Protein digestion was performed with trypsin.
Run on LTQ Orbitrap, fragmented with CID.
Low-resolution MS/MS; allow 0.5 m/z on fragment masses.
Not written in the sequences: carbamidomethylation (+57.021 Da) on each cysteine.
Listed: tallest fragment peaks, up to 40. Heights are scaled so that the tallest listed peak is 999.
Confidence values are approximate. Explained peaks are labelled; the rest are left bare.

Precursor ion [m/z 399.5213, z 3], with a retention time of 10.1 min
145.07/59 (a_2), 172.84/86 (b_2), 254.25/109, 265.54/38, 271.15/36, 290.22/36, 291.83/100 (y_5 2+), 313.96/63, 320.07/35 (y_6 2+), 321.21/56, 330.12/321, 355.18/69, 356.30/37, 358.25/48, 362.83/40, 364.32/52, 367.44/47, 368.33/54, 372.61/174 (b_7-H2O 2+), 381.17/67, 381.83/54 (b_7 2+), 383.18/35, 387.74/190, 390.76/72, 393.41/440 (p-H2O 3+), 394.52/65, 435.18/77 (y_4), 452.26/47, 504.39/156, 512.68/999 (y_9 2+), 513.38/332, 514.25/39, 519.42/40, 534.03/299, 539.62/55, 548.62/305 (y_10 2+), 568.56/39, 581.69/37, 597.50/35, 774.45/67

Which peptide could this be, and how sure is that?
TADRNGFGCAK, 95%

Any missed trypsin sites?
1 missed, following R4.

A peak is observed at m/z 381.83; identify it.
Ion b_7 2+ is the peak at m/z 381.83: the first 7 residues (TADRNGF), charge 2+.

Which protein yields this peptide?
UPF0210 protein C8U37_111108 (C8U37_111108, A0A2T5IJL5), residues 176 to 186.

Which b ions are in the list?
b2 and b7.